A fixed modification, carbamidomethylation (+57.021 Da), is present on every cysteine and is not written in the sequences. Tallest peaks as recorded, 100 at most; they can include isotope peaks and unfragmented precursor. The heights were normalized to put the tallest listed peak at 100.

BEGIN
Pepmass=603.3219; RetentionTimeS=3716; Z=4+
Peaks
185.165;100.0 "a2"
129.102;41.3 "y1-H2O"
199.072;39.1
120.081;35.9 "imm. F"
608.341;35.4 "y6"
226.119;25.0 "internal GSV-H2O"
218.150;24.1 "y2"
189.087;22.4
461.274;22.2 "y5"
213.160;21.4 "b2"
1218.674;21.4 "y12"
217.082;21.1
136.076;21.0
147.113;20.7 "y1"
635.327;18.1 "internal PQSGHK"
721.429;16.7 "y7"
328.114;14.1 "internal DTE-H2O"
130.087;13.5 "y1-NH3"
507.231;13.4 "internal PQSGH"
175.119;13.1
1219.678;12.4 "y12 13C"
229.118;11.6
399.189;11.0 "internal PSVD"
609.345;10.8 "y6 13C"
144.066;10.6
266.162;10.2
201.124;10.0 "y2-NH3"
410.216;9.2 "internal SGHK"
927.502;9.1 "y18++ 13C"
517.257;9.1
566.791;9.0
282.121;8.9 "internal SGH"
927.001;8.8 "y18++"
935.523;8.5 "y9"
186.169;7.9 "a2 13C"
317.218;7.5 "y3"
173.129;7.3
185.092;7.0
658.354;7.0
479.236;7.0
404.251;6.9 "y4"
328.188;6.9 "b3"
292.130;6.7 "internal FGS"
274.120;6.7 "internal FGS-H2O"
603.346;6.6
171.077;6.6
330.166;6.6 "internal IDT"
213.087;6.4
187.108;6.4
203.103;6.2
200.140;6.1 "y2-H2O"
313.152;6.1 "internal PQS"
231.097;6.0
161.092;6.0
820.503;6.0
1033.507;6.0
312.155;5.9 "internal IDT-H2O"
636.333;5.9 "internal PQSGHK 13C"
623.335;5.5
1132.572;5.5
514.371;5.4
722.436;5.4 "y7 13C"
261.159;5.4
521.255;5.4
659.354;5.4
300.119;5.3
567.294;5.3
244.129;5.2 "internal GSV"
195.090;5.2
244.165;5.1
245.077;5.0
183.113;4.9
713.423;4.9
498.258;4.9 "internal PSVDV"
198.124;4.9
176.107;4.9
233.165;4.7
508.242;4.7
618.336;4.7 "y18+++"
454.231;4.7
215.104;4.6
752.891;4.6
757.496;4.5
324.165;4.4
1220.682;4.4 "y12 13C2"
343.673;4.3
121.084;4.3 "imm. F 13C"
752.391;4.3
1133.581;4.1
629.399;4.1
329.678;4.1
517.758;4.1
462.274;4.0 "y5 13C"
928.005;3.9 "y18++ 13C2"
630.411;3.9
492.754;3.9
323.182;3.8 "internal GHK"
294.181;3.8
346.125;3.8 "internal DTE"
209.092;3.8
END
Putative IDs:
1) VIDTEPQSGHKPSVDVLFGSVAK (99%)
Modifications: none; Elemental formula: C107H172N28O35; Matched intensity: 61%; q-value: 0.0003; Species: Treponema denticola; Order not fixed by the main ion series: V1-I2, T4-E5, P6-K11, P12-V14, D15-V16

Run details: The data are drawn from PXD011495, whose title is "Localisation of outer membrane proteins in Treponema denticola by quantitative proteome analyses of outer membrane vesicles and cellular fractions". Sample source (organism): Treponema denticola ATCC 35405. Sample details: strain: ATCC 35405. Proteolysis was carried out with trypsin. The instrument in this experiment was Q Exactive; ions were fragmented by HCD.